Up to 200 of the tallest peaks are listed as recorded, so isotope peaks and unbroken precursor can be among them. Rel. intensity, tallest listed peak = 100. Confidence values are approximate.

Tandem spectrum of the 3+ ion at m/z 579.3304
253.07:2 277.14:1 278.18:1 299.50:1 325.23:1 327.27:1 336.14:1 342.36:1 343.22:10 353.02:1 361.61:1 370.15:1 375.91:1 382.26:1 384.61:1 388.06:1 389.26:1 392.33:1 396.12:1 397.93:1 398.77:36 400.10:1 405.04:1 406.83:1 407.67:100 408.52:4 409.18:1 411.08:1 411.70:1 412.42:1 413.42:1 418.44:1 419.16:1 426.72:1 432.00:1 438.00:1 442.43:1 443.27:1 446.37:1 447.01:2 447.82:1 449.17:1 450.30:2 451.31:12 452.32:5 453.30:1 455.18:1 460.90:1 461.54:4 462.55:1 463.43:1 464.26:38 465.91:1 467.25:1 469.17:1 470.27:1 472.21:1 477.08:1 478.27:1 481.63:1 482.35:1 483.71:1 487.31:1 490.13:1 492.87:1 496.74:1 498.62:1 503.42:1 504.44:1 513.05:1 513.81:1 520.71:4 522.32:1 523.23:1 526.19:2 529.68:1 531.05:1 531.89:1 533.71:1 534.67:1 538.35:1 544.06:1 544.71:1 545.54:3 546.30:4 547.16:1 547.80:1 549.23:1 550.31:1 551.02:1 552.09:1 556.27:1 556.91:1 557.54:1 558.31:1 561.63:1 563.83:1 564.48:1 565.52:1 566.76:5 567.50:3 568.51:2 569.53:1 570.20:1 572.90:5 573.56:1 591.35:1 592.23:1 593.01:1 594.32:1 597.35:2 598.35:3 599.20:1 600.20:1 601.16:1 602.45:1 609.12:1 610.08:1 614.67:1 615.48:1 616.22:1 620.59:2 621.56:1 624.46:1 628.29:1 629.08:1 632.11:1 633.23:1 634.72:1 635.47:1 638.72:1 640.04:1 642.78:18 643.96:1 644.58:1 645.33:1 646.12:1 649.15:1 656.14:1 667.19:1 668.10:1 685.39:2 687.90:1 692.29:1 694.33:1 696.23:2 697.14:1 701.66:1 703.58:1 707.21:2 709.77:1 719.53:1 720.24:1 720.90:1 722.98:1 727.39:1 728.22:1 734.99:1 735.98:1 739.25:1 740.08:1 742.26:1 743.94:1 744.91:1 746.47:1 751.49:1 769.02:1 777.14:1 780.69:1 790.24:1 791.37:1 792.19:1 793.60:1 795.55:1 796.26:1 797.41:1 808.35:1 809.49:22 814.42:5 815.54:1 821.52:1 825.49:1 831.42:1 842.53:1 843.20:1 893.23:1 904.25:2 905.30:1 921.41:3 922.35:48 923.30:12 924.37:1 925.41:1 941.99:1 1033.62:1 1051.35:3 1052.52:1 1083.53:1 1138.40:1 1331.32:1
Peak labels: y1 +K(+304.21) at 451.31, y2 +F at 598.35, y3²⁺ +S at 343.22, y4 +E at 814.42, y4²⁺ at 407.67, y8²⁺ at 642.78, b2 +(+304.21)-FD at 567.50, b5 +IIE at 922.35, b6 +E at 1051.35, y4-H2O²⁺ at 398.77, y2 13C at 599.20, y4 13C at 815.54, b5 13C at 923.30, b6 13C at 1052.52
Peptide call: (+304.21)-FDIIEESFK(+304.21) (0.90); or (+304.21)-FDIEIESFK(+304.21) (0.05)
The order of two neighbouring residues is in doubt.
Modifications: an iTRAQ 8-plex tag on the N-terminus and an iTRAQ 8-plex tag on K9
Theoretical neutral mass: 1734.9654 Da
Share of listed intensity explained: 54%
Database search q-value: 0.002
Protein's organism: Saccharomyces cerevisiae
Order taken from the database: I3-E5

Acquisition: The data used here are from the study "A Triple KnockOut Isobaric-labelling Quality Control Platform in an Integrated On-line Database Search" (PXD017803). Species of origin: Saccharomyces cerevisiae. The study presents a quality control platform for isobaric-tag (TMTpro) quantification built on a Triple Knock-Out yeast digest standard, in which knockout channels reveal ratio compression from ion interference. Labelled standard digests are acquired with different acquisition methods to compare interference and instrument performance. Yeast digests labelled with TMTpro following the SL-TMT protocol; analysed on Orbitrap Fusion/Fusion Lumos by real-time search SPS-MS3 or high-resolution MS2. enzyme=trypsin. Which fragmentation method? CID. The fragment scans are low resolution (about ±0.5 m/z).